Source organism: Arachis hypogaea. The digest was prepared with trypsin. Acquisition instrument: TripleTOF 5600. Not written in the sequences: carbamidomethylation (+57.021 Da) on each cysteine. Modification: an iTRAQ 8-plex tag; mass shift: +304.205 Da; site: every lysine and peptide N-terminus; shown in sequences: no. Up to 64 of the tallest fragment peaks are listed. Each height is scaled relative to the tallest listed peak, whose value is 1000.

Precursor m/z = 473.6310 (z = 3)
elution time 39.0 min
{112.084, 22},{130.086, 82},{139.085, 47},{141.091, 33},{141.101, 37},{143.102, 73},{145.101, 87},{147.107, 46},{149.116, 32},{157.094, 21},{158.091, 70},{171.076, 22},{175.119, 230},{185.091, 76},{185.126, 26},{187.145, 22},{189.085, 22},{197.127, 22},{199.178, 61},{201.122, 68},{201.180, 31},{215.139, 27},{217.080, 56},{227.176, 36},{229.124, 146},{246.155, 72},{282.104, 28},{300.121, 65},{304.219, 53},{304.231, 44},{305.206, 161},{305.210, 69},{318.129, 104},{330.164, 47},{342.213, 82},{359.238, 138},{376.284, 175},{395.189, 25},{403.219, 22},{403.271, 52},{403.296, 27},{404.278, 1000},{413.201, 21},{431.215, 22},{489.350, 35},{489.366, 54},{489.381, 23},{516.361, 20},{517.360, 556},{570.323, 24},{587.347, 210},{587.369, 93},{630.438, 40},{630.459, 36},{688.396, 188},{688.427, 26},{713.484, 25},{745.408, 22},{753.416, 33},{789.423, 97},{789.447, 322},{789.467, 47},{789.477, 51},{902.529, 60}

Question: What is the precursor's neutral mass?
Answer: With 1.00728 as the proton mass, (m/z − 1.00728) × 3 = 1417.871 Da.

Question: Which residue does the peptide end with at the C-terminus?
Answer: R = arginine.

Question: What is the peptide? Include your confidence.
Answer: VLITTDLLAR
How sure: 99%

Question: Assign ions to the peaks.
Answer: 112.084 R-17 immonium | 158.091 y1-17 | 175.119 y1 | 185.126 int(LA) | 187.145 int(IT-28) | 189.085 int(TD-28) | 197.127 int(IT-18) | 199.178 int(LI-28) | 215.139 int(IT) | 217.080 int(TD) | 227.176 int(LI) | 229.124 y2-17 | 246.155 y2 | 300.121 int(TTD-18) | 305.210 tag ion | 318.129 int(TTD) | 330.164 int(TDL) | 342.213 y3-17 | 359.238 y3 | 376.284 a1 | 404.278 b1 | 431.215 int(ITTD) | 489.366 a2 | 517.360 b2 | 570.323 y5-17 | 587.347 y5 | 630.459 b3 | 688.396 y6 | 713.484 b4-18 | 789.447 y7 | 902.529 y8

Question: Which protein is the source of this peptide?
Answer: RNA helicase (Ahy_A07g036260, A0A445CFQ1), residues 756 to 765 (other genes whose proteins hold it: 9).

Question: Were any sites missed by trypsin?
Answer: No, none.

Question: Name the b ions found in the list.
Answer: b1, b2 and b3.